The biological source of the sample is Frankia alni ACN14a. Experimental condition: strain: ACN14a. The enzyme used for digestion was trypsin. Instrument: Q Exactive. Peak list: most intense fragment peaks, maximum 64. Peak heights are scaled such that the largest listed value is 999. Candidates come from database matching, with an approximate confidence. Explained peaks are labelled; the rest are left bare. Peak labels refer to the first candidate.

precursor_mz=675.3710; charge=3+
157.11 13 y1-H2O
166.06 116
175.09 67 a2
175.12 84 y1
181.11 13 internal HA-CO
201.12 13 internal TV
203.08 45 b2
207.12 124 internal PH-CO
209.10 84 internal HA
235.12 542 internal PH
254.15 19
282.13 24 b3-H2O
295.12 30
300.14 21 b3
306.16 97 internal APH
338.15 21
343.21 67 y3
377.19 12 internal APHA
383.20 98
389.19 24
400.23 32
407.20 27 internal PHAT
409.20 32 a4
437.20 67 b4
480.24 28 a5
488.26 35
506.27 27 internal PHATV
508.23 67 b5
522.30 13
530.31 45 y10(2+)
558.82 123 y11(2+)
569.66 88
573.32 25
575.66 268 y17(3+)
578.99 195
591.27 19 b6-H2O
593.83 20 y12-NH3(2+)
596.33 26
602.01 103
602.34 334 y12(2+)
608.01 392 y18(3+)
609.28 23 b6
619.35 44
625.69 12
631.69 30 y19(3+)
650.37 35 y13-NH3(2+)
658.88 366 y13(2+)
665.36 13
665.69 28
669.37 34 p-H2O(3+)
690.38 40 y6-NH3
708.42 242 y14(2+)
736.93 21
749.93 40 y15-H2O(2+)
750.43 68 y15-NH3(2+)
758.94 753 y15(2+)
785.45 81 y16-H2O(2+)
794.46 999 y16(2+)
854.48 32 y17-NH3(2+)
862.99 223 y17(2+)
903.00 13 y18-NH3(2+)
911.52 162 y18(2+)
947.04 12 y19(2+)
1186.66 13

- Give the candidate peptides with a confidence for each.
  - MAPHATVLSGPAAIAHRPAR (confidence 99%)